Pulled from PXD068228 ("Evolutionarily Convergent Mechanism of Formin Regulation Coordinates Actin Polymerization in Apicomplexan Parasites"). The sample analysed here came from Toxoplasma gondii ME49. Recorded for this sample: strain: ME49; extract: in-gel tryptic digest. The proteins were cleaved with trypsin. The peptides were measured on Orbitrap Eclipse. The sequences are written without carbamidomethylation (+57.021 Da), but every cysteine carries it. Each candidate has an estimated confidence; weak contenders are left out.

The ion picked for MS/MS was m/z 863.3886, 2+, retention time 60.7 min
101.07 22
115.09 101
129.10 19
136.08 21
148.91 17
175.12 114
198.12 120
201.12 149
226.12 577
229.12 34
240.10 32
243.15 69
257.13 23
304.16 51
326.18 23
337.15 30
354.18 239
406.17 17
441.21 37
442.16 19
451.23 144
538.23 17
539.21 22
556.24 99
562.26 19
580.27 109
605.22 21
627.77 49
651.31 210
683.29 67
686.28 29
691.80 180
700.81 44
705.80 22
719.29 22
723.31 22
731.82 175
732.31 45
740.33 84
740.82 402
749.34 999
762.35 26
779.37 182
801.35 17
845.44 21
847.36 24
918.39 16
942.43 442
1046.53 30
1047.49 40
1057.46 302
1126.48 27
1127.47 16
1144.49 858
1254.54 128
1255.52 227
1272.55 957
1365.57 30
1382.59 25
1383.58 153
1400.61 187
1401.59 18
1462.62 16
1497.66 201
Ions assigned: immonium Q at 101.07, immonium Y at 136.08, y1 at 175.12, internal PQ-CO at 198.12, a2 at 201.12, internal PQ at 226.12, b2 at 229.12, internal QQ at 257.13, y2 at 304.16, internal PQQ at 354.18, internal PQQS at 441.21, y3 at 451.23, internal PQQSD at 556.24, y4-H2O at 562.26, y4 at 580.27, y10-H2O²⁺ at 627.77, y5 at 651.31, y11-H2O²⁺ at 691.80, y11²⁺ at 700.81, y12-H2O²⁺ at 740.33, y12-NH3²⁺ at 740.82, y12²⁺ at 749.34, y6-NH3 at 762.35, y6 at 779.37, y7 at 942.43, y8 at 1057.46, y9-H2O at 1126.48, y9-NH3 at 1127.47, y9 at 1144.49, y10-H2O at 1254.54, y10-NH3 at 1255.52, y10 at 1272.55, y11-H2O at 1382.59, y11-NH3 at 1383.58, y11 at 1400.61, y12 at 1497.66
Call: DLPQQSDYQAEFER [99%]
Modifications: none | Chemical formula: C74H108N20O28 | Calculated mass: 1724.7642 Da | Error: -0.9 ppm | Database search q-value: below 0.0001 | Protein: Micronemal protein 15 (MIC15, Q1PA41) | Protein's organism: Toxoplasma gondii | Neutral mass: 1724.763 Da | Residues whose order the peaks leave open: D1-L2